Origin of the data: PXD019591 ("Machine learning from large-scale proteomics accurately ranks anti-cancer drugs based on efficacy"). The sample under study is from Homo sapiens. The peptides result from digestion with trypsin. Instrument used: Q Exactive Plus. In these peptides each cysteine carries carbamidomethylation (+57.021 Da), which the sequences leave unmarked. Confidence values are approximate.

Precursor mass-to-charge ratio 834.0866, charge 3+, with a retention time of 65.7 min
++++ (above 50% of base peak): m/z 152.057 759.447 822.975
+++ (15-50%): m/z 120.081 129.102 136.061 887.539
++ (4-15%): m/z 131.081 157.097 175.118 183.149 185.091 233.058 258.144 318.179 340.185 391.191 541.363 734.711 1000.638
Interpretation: VGTEGASSS[+79.9663]PTEGFLLKPVFLQR
Conf.: toss-up, 50%
Other possibilities: VGTEGAS[+79.9663]SSPTEGFLLKPVFLQR (long shot, 20%); VGTEGASS[+79.9663]SPTEGFLLKPVFLQR (long shot, 15%)
The site of the modification is ambiguous.
Source protein: Paired amphipathic helix protein Sin3b (SIN3B, O75182)
Fragment annotation, assuming the first: Imm-F 120.081; a(2) 129.102; b(2) 157.097; y(1) 175.118; b(3) 258.144; int(GFL) 318.179; y(6) 759.447; y(14)²⁺ 822.975; y(7) 887.539